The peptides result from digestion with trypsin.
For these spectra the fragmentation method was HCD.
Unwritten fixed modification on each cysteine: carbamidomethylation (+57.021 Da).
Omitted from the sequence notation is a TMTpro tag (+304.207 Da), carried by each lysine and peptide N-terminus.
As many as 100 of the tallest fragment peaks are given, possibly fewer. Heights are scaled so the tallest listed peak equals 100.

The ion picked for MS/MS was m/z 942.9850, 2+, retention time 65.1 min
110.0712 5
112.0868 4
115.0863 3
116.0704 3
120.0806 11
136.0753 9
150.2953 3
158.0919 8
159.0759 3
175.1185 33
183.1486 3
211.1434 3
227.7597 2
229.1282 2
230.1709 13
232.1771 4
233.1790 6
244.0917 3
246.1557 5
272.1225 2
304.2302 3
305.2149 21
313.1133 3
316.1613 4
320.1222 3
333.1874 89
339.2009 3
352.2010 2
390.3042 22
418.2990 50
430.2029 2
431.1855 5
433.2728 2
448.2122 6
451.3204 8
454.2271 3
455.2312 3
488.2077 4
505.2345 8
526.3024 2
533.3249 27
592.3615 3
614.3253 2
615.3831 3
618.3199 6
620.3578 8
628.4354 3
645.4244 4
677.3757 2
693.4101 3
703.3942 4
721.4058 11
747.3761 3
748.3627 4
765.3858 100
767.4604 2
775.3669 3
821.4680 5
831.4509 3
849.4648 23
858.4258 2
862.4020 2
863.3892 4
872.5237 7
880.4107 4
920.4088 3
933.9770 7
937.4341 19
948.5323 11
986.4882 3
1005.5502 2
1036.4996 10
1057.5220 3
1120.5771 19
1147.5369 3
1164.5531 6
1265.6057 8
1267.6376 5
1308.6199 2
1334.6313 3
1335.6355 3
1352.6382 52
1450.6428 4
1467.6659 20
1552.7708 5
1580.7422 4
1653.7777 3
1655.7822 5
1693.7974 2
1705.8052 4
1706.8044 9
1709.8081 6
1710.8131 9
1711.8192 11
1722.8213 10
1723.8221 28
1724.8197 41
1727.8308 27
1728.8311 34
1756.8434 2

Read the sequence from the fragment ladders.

The precursor, m/z 942.9850 with charge state 2+, has neutral mass 1883.955 Da.

The y ladder begins at 19.018 (water plus a proton) and is read from the C-terminus:
y1 175.1185: +156.1007 = R
y2 246.1557: +71.0372 = A
y3 333.1874: +87.0317 = S
y4 448.2122: +115.0248 = D
y5 505.2345: +57.0223 = G
y6 618.3199: +113.0854 = L/I
y7 765.3858: +147.0659 = F
y8 880.4107: +115.0249 = D
y9 937.4341: +57.0234 = G
y10 1036.4996: +99.0655 = V
y11 1164.5531: +128.0535 = Q
y12 1265.6057: +101.0526 = T
y13 1352.6382: +87.0325 = S
y14 1467.6659: +115.0277 = D
Last y ion to whole peptide (MH+): 417.30 = L/I with the terminal +304.21

b ladder (N-terminus first), start = proton (1.007):
b1 418.2990: +417.2917 = L/I with the terminal +304.21
b2 533.3249: +115.0259 = D
b3 620.3578: +87.0329 = S
b4 721.4058: +101.0480 = T
b5 849.4648: +128.0590 = Q
b6 948.5323: +99.0675 = V
b7 1005.5502: +57.0179 = G
b8 1120.5771: +115.0269 = D
b9 1267.6376: +147.0605 = F
b ion 1552.7708: +285.1332 = tentatively E + R, or V + W, order unknown
Difference between MH+ less water and the last b ion: 314.18 = an unassigned stretch

The spectrum is assigned to LDSTQVGDFLGDSAR, calculated mass 1883.955 Da. The masses do not tell L from I, so that choice is not read from the ladders.

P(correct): 99%
Explained peaks: 175.1185 (y1), 246.1557 (y2), 333.1874 (y3), 448.2122 (y4), 505.2345 (y5), 618.3199 (y6), 765.3858 (y7), 880.4107 (y8), 937.4341 (y9), 1036.4996 (y10), 1164.5531 (y11), 1265.6057 (y12), 1352.6382 (y13), 1467.6659 (y14), 418.2990 (b1), 533.3249 (b2), 620.3578 (b3), 721.4058 (b4), 849.4648 (b5), 948.5323 (b6), 1005.5502 (b7), 1120.5771 (b8), 1267.6376 (b9), 1552.7708 (b12), 158.0919 (y1-17), 229.1282 (y2-17), 316.1613 (y3-17), 430.2029 (y4-18), 431.1855 (y4-17), 488.2077 (y5-17), 747.3761 (y7-18), 748.3627 (y7-17), 862.4020 (y8-18), 863.3892 (y8-17), 920.4088 (y9-17), 1147.5369 (y11-17), 1334.6313 (y13-18), 1450.6428 (y14-17), 703.3942 (b4-18), 831.4509 (b5-18), 1693.7974 (b14-17), 390.3042 (a1), 592.3615 (a3), 693.4101 (a4), 821.4680 (a5), 933.9770 (p-18^2), 159.0759 (int SA), 272.1225 (int VGD), 320.1222 (int GDF), 112.0868 (immonium R-17), 120.0806 (immonium F), 305.2149 (whole tag), 1335.6355 (y13-18 M+1)